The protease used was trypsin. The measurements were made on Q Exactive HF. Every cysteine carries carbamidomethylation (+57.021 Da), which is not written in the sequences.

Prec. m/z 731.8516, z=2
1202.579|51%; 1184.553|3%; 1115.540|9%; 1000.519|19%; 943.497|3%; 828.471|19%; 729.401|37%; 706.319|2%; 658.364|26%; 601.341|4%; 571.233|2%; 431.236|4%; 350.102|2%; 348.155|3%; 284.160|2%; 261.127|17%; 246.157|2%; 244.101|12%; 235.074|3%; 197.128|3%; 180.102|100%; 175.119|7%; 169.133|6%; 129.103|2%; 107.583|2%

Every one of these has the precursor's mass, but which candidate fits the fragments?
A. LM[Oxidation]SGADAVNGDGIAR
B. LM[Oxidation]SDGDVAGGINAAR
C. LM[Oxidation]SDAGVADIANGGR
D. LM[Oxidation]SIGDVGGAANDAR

B

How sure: 99%
Fragment ions:
175.12 → y1
246.16 → y2
431.24 → y4
601.34 → y6
658.36 → y7
729.40 → y8
828.47 → y9
943.50 → y10
1000.52 → y11
1115.54 → y12
1202.58 → y13
261.13 → b2
348.16 → b3
197.13 → b2-CH4SO
284.16 → b3-CH4SO
571.23 → b6-CH4SO
235.07 → internal M[Oxidation]S
350.10 → internal M[Oxidation]SD